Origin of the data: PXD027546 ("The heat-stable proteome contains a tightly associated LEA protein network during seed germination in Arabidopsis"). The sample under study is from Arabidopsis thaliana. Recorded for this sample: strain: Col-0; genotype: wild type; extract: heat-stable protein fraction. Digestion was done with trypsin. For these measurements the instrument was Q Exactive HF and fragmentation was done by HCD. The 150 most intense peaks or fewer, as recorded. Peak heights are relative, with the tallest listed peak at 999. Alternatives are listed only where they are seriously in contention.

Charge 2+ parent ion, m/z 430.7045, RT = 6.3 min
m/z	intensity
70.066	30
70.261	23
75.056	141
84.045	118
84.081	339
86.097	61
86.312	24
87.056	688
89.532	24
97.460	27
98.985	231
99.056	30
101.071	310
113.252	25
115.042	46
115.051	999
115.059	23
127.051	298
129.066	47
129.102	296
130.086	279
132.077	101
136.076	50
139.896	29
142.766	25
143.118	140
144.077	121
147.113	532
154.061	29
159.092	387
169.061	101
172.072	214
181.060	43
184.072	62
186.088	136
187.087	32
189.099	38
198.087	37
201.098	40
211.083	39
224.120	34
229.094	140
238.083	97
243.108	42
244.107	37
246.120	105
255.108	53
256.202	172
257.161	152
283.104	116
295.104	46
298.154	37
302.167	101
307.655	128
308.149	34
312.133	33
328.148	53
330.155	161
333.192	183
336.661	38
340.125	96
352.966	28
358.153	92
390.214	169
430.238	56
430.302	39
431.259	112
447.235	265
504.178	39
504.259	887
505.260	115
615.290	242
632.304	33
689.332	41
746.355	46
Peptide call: GGGGQGGGWK - 99%
Share of listed intensity explained: 68%; Cleavages seen: 8 of 9; Neutral mass: 859.394 Da; Order not shown by the fragments: none
Assigned peaks: imm(Q-NH3) (84.05), imm(K-NH3) (84.08), a2 (87.06), imm(Q) (101.07), b2 (115.05), y1-H2O (129.10), y1-NH3 (130.09), a3 (144.08), y1 (147.11), b3-H2O (154.06), imm(W) (159.09), b3 (172.07), internal GQ (186.09), a4 (201.10), b4-H2O (211.08), b4 (229.09), internal GGQ (243.11), internal GW (244.11), y6-NH3 2+ (308.15), y2 (333.19), y7-NH3 2+ (336.66), b5-NH3 (340.13), internal GGGW (358.15), y3 (390.21), y4 (447.24), y5 (504.26), y5 13C (505.26), y6-NH3 (615.29), y7 (689.33), y8 (746.36)